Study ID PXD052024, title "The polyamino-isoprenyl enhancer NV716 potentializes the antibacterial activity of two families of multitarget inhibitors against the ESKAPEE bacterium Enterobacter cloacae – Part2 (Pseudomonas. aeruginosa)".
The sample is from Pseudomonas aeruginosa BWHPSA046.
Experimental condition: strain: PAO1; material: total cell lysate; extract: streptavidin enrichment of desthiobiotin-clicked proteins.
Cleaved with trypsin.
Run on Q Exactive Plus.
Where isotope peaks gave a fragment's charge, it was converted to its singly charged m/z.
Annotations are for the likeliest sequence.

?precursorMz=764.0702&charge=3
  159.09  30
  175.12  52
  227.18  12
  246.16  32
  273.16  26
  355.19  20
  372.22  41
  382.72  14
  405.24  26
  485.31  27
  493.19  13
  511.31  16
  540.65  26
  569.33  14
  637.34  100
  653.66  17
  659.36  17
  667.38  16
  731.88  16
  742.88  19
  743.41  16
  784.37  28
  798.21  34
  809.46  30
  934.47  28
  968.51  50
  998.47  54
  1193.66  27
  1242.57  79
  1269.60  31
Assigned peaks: 175.12 [y1], 405.24 [b7++], 511.31 [b9++], 637.34 [y5], 784.37 [y6], 809.46 [b7], 934.47 [y8-CH4SO], 998.47 [y8], 1193.66 [b11], 1269.60 [y11]
Potential peptides:
  RPIGDK(carb)VLVDGVDVM(ox)PEVHR 30%
  (carb)-RPIGDKVLVDGVDVM(ox)PEVHR 5%